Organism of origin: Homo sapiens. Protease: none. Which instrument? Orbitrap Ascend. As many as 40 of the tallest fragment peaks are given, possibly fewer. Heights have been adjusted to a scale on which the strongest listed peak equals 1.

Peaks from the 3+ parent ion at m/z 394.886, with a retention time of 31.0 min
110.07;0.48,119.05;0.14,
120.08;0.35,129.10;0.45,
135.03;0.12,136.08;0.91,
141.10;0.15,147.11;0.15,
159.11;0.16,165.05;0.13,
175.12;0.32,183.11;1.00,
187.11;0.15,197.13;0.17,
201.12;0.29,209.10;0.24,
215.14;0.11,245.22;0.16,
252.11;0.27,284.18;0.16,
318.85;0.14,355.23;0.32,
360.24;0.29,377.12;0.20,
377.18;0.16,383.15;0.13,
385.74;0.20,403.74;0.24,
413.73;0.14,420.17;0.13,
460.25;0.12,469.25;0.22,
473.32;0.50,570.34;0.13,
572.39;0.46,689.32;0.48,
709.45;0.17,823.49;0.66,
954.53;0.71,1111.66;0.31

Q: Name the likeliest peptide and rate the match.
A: EVMNHVLGKR (high)

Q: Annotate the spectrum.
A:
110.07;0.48 [imm(H)],119.05;0.14 [?],
120.08;0.35 [?],129.10;0.45 [?],
135.03;0.12 [?],136.08;0.91 [?],
141.10;0.15 [?],147.11;0.15 [?],
159.11;0.16 [?],165.05;0.13 [?],
175.12;0.32 [y1],183.11;1.00 [?],
187.11;0.15 [?],197.13;0.17 [?],
201.12;0.29 [a2],209.10;0.24 [?],
215.14;0.11 [?],245.22;0.16 [?],
252.11;0.27 [internal-NH],284.18;0.16 [?],
318.85;0.14 [y8^3+],355.23;0.32 [y6^2+],
360.24;0.29 [y3],377.12;0.20 [?],
377.18;0.16 [?],383.15;0.13 [internal-MNH],
385.74;0.20 [?],403.74;0.24 [y7-17^2+],
413.73;0.14 [?],420.17;0.13 [?],
460.25;0.12 [?],469.25;0.22 [y8-17^2+],
473.32;0.50 [y4],570.34;0.13 [?],
572.39;0.46 [y5],689.32;0.48 [?],
709.45;0.17 [y6],823.49;0.66 [y7],
954.53;0.71 [y8],1111.66;0.31 [?]